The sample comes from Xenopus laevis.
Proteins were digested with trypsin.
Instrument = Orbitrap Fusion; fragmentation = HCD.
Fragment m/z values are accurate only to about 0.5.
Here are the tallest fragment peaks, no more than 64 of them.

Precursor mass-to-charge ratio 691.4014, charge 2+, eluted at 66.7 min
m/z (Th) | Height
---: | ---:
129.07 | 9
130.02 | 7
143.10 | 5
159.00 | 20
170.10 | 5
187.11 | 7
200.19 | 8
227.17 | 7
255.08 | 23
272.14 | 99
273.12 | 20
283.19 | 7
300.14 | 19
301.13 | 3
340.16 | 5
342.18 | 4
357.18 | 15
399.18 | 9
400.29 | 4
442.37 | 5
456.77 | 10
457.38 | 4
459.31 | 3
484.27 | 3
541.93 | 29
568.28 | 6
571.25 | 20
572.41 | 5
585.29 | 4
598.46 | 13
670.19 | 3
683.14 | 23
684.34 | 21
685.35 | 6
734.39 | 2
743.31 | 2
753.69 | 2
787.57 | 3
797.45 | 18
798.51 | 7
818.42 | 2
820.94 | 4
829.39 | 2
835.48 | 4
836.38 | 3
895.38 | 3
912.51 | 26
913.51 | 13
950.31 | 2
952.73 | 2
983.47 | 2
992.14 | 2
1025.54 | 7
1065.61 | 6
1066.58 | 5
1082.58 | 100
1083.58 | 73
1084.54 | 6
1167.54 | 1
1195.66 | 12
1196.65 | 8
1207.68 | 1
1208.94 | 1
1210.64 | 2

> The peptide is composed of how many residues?
It contains 12 residues.

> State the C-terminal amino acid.
The residue is arginine (R).

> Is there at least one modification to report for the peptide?
No, none.

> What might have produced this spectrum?
#1 WIGLDLLNGKPR (prob. 0.99)

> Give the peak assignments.
255.08 [y_2-NH3]; 272.14 [y_2 or a_2]; 300.14 [b_2]; 340.16 [b_3-NH3]; 357.18 [b_3]; 399.18 [y_7++]; 442.37 [a_4]; 456.77 [y_8++]; 457.38 [y_4]; 541.93 [y_10++]; 568.28 [b_5-NH3]; 571.25 [y_5]; 572.41 [y_5 13C]; 585.29 [b_5]; 598.46 [y_11++]; 683.14 [precursor-NH3++]; 684.34 [y_6]; 685.35 [y_6 13C]; 797.45 [y_7]; 798.51 [y_7 13C]; 895.38 [y_8-NH3]; 912.51 [y_8]; 913.51 [y_8 13C]; 1025.54 [y_9]; 1065.61 [y_10-NH3]; 1066.58 [y_10-NH3 13C]; 1082.58 [y_10]; 1083.58 [y_10 13C]; 1195.66 [y_11]; 1196.65 [y_11 13C]; 1207.68 [b_11]

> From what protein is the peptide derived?
T-complex protein 1 subunit alpha (tcp1.S, Q6NTQ5), residues 485 to 496 (not unique: other genes encoding it, 3).

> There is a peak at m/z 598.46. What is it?
The m/z 598.46 peak is y_11++, meaning the last 11 residues (IGLDLLNGKPR), charge 2+.